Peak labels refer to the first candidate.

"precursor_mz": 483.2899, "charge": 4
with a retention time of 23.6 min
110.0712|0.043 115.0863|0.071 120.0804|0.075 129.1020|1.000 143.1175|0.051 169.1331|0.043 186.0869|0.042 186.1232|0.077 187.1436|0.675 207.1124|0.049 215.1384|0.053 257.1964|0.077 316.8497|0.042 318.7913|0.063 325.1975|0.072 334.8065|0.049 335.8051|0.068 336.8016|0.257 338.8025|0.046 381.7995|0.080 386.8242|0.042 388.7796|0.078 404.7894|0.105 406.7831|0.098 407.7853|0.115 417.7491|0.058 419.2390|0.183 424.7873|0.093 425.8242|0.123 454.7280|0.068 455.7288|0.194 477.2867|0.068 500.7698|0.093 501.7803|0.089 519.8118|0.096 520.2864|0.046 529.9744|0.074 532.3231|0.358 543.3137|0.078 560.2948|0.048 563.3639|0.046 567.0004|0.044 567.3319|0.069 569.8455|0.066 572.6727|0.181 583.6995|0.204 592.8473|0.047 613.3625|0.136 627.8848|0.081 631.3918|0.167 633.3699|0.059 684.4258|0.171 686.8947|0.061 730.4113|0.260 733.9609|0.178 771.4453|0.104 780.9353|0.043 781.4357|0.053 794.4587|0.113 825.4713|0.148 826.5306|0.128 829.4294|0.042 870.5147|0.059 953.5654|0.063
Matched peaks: 419.2390 [y(3) +FRP] | 532.3231 [y(4) +L] | 631.3918 [y(5) +V] | 825.4713 [y(7) +GH] | 953.5654 [y(8) +K] | 477.2867 [y(8) 2+] | 569.8455 [y(10) 2+ +GK] | 613.3625 [y(11) 2+ +S] | 686.8947 [y(12) 2+ +F] | 730.4113 [y(13) 2+ +S] | 794.4587 [y(14) 2+ +K] | 529.9744 [y(14) 3+] | 572.6727 [y(15) 3+ +K] | 215.1384 [b(2) +TI] | 187.1436 [a(2)] | 110.0712 [imm H] | 120.0804 [imm F]
Putative peptide: TIKKSFSGKKGHVLFRP
Posterior probability: 0.99
Lower-ranked matches: nothing close
Theoretical neutral mass: 1929.1312 Da
Mass error: -0.4 ppm
Explained intensity: 36%
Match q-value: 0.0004
Protein: Inter-alpha-trypsin inhibitor heavy chain H1 (ITIH1, P19827)
Position in protein: 220-236
Residues the ladder does not order: T1-I2, G8-K9, G11-H12, F15-P17

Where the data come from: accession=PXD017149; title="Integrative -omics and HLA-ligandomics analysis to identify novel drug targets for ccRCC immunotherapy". Organism(s): Homo sapiens. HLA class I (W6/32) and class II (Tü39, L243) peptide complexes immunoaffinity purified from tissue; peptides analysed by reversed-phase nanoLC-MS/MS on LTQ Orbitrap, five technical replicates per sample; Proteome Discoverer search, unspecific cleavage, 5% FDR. Conditions of this sample: material: tumor tissue; clinical group: clear cell renal cell carcinoma; extract: HLA class II peptides (Tü39 and L243 immunoprecipitation). Protease digestion: not performed. Instrument and fragmentation method: LTQ Orbitrap, HCD.